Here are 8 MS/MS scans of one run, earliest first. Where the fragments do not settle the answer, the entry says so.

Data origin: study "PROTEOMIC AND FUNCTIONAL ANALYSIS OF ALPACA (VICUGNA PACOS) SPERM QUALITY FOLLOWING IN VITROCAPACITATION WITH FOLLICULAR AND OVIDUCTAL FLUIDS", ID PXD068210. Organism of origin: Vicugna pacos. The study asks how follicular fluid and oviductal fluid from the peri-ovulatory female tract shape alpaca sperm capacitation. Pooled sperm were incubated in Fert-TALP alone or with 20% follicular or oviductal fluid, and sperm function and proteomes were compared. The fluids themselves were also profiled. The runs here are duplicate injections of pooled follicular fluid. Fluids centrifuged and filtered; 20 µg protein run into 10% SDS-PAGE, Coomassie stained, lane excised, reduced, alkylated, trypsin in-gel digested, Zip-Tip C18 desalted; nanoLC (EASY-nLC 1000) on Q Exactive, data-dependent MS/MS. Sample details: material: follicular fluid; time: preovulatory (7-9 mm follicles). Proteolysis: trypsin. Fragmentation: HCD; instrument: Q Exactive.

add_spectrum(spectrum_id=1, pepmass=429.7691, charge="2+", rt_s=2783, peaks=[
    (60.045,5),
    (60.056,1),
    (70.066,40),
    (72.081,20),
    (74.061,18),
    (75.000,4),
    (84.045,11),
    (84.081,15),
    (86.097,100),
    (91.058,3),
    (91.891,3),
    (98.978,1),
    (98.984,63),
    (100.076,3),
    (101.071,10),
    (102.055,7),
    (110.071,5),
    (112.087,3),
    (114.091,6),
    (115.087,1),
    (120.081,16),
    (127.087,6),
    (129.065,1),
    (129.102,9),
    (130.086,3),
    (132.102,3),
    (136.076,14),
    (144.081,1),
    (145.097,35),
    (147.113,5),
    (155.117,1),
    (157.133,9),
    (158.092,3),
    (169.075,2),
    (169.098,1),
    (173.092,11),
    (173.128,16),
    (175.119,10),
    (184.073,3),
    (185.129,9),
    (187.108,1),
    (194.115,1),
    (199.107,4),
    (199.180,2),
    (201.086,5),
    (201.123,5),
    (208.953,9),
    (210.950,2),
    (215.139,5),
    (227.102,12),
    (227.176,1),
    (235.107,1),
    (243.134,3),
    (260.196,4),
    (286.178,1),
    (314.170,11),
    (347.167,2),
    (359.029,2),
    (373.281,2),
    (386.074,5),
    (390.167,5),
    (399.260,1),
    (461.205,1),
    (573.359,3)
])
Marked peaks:
- 74.06: a(1)
- 84.05: imm E-H2O
- 84.08: imm K-NH3
- 86.10: imm L/I
- 102.06: imm E
- 129.10: y(1)-H2O
- 130.09: y(1)-NH3
- 145.10: a(2)
- 147.11: y(1)
- 173.09: b(2)
- 260.20: y(2)
- 286.18: b(3)
- 314.17: int LAE
- 373.28: y(3)
- 573.36: y(5)
Candidates: {"TALAELLK": 0.50}
Observed mass: 857.524 Da

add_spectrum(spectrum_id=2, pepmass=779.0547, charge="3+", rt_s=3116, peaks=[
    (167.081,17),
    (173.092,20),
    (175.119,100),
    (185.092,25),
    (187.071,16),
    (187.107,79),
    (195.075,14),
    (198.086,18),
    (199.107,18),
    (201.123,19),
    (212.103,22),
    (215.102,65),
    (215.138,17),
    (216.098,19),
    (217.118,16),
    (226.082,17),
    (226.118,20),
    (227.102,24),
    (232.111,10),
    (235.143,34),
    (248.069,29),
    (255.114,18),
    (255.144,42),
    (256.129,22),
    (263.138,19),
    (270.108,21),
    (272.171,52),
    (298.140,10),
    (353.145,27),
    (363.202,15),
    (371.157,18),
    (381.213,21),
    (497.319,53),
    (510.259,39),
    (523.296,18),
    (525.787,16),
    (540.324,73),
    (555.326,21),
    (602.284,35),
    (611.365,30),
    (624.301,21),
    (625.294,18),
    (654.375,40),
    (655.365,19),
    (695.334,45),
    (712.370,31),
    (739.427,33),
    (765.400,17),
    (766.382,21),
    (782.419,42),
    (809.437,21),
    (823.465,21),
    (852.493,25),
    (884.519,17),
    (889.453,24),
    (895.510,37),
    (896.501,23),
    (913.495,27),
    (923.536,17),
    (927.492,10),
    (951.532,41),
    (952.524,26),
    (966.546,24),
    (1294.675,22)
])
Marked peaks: no ion series assigned
Candidates: unknown
Observed mass: 2334.142 Da

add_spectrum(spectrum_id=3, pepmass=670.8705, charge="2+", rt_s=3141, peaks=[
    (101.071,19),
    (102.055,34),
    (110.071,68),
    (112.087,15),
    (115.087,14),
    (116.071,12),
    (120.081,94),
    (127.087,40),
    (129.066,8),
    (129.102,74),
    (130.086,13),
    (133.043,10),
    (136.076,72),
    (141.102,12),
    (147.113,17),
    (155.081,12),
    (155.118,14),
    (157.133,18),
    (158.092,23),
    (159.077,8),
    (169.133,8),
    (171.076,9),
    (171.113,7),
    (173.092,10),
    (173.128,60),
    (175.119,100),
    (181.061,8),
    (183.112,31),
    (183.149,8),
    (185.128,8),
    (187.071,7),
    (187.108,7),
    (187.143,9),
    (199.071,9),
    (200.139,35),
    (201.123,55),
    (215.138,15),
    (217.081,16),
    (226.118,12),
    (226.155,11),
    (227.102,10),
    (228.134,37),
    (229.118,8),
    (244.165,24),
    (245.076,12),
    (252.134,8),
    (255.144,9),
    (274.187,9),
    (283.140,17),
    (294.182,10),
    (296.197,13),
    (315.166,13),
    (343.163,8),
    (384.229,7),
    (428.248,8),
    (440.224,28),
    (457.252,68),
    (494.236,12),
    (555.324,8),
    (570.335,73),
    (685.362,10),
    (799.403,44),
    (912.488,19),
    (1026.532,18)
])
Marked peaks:
- 101.07: imm Q
- 112.09: imm R-NH3
- 158.09: y(1)-NH3
- 173.13: a(2)
- 175.12: y(1)
- 183.11: b(2)-H2O
- 201.12: b(2)
- 283.14: int PGQ
- 296.20: b(3)-H2O
- 315.17: int SIN
- 343.16: int IND
- 428.25: b(4)
- 440.22: y(4)-NH3
- 457.25: y(4)
- 570.34: y(5)
- 685.36: y(6)
- 799.40: y(7)
- 912.49: y(8)
- 1026.53: y(9)
Candidates: {"LSININDLPGQR via the M+1 peak": 0.99}
Intensity explained: 42% | Protein's organism: Vicugna pacos | Observed mass: 1339.726 Da (M+1 peak)

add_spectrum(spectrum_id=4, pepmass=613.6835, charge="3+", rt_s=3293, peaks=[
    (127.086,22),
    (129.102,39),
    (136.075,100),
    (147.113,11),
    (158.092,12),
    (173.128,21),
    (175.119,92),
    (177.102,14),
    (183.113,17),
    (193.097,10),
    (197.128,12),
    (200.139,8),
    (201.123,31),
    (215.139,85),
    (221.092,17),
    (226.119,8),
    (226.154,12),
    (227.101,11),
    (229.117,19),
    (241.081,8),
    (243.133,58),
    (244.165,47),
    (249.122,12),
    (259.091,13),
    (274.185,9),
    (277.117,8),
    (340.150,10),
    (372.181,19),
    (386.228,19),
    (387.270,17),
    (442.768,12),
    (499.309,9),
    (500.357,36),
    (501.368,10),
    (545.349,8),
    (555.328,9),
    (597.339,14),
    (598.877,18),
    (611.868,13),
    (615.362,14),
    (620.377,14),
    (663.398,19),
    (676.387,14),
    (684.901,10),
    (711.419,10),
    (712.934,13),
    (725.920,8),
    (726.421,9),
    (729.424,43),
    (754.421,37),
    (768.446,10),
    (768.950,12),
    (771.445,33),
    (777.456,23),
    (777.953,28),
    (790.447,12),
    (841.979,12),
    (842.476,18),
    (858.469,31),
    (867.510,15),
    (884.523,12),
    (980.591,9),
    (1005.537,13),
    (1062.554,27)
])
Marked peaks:
- 129.10: a(1)
- 158.09: y(1)-NH3
- 175.12: y(1)
- 386.23: y(6)++
- 442.77: y(7)++
- 499.31: y(8)++
- 545.35: y(4)
- 597.34: int PETLR
- 598.88: y(10)++
- 663.40: y(11)++
- 712.93: y(12)++
- 754.42: y(6)-NH3
- 768.45: y(13)-H2O++
- 768.95: y(13)-NH3++
- 771.45: y(6)
- 777.46: y(13)++
- 777.95: y(13)++ iso1
- 841.98: y(14)++
- 842.48: y(14)++ iso1
- 867.51: y(7)-NH3
- 884.52: y(7)
- 980.59: y(8)-NH3
Candidates: {"(carb)-LEEVEAKLLPETLRR": 0.70, "LEEVEAK(carb)LLPETLRR": 0.20}
Observed mass: 1838.029 Da

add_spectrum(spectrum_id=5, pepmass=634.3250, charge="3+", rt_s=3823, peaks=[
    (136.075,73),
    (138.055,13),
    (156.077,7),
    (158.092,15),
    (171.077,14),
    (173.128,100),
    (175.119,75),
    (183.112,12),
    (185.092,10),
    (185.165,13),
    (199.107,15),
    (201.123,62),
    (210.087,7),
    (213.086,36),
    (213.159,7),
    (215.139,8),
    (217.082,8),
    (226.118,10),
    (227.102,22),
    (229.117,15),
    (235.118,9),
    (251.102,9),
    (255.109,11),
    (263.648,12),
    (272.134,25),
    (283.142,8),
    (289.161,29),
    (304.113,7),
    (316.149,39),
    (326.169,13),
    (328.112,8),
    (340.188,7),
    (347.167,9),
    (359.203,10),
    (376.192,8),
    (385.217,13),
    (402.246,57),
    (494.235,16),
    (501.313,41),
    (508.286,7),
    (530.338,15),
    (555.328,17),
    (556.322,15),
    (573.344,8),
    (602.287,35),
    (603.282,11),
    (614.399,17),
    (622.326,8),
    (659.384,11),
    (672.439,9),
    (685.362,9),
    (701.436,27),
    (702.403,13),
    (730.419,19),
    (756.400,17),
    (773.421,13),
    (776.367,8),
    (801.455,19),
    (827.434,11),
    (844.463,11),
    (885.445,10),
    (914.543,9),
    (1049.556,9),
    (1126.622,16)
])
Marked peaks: no ion series assigned
Candidates: none found
Observed mass: 1899.953 Da

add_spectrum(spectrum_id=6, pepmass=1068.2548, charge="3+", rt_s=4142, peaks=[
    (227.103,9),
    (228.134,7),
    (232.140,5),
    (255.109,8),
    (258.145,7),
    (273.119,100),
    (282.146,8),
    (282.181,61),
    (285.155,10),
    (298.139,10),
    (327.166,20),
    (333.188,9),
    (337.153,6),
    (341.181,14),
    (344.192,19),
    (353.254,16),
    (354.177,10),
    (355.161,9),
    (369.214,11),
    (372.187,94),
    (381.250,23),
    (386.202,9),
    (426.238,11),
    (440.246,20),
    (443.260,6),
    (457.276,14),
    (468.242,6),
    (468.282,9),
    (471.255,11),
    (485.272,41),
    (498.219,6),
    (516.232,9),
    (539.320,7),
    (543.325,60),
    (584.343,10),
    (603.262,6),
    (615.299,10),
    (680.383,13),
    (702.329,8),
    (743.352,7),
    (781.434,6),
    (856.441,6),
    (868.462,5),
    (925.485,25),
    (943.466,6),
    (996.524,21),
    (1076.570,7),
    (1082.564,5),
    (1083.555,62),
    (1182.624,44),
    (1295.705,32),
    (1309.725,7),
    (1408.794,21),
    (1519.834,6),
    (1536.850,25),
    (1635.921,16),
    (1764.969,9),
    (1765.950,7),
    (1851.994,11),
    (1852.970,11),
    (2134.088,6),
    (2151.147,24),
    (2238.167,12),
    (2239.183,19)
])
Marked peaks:
- 228.13: int QV
- 232.14: y(2)
- 255.11: b(3)-H2O
- 258.15: int AVS
- 273.12: b(3)
- 282.18: int PIA
- 285.16: int GQV
- 333.19: y(3)
- 344.19: a(4)
- 354.18: b(4)-H2O
- 355.16: b(4)-NH3
- 369.21: int PITG
- 372.19: b(4)
- 381.25: int VPIA
- 457.28: a(5)
- 468.24: b(5)-NH3
- 468.28: int PIAVS
- 485.27: b(5)
- 516.23: int PTTSE
- 543.33: y(5)
- 584.34: b(6)
- 615.30: int PTTSEV
- 680.38: y(6)
- 781.43: y(7)
- 868.46: y(8)
- 925.49: y(9)
- 996.52: y(10)
- 1083.56: y(11)
- 1182.62: y(12)
- 1295.71: y(13)
- 1309.73: y(26)++
- 1408.79: y(14)
- 1519.83: y(15)-NH3
- 1536.85: y(15)
- 1635.92: y(16)
- 1764.97: y(17)
- 1851.99: y(18)
- 2151.15: y(21)
- 2238.17: y(22)
- 2239.18: y(22) iso1
Candidates: {"SGQVIVPIAVSPTTSEVQLLVSAGSTHPITGR via the M+1 peak": 0.99}
Intensity explained: 80% | Protein's organism: Vicugna pacos | Observed mass: 3201.743 Da (M+1 peak)

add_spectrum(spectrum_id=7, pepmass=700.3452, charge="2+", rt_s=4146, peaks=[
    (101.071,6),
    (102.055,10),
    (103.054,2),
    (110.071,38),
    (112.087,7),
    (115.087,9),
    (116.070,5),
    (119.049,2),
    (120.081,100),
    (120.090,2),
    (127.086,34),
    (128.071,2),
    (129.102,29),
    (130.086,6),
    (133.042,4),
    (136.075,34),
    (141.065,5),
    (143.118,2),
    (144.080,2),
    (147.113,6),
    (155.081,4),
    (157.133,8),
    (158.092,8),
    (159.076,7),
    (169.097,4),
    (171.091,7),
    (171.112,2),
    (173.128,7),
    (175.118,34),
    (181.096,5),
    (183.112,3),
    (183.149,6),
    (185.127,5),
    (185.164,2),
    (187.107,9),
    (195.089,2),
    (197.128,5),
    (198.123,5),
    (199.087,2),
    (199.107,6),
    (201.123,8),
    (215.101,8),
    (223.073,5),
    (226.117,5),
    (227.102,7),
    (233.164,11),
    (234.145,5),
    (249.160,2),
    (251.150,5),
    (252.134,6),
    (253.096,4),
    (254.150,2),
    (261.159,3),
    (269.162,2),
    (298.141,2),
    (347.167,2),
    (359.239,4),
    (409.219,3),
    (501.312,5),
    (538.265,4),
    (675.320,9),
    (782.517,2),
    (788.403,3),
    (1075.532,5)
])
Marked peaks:
- 102.06: imm E
- 110.07: imm H
- 112.09: imm R-NH3
- 120.08: imm F
- 136.08: imm Y
- 143.12: int LG-CO
- 158.09: y(1)-NH3
- 171.11: int LG
- 175.12: y(1)
- 233.16: a(2)
- 251.15: int LH
- 261.16: b(2)
- 409.22: y(3)
- 538.27: y(4)
- 675.32: y(5)
- 788.40: y(6)
- 1075.53: y(9)-CH4SO
Candidates: {"FLGM(ox)FLHEYAR": 0.75}
Observed mass: 1398.676 Da

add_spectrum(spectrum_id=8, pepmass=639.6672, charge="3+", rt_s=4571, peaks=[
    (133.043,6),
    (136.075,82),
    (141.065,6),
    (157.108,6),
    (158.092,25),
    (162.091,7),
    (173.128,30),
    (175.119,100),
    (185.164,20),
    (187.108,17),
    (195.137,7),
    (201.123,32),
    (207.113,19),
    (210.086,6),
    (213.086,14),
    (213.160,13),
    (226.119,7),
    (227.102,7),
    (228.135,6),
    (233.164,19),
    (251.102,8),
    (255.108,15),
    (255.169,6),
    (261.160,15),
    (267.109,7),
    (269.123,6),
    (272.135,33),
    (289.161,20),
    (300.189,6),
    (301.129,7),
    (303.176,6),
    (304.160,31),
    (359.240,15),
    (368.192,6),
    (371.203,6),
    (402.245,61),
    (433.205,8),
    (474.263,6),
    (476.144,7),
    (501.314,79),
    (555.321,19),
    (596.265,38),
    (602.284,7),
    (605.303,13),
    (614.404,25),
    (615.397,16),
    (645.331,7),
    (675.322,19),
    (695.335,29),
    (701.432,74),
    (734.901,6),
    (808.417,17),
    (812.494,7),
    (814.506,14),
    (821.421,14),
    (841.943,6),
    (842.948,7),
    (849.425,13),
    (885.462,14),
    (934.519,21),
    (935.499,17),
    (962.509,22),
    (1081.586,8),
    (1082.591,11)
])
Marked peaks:
- 136.08: imm Y
- 157.11: y(1)-H2O
- 158.09: y(1)-NH3
- 175.12: y(1)
- 207.11: a(2)
- 304.16: y(2)
- 371.20: int VDR
- 433.21: y(3)
- 596.27: y(4)
- 605.30: b(5)
- 695.34: y(5)
- 734.90: y(11)++
- 808.42: y(6)
- 841.94: y(13)++
- 849.43: b(7)
- 885.46: y(14)++
- 934.52: a(8)
- 962.51: b(8)
Candidates: {"FSVDRPFLFLVYEQ(deam)R": 0.98}
Mass error: -1.8 ppm | Intensity explained: 38% | Protein's organism: Vicugna pacos | Observed mass: 1915.980 Da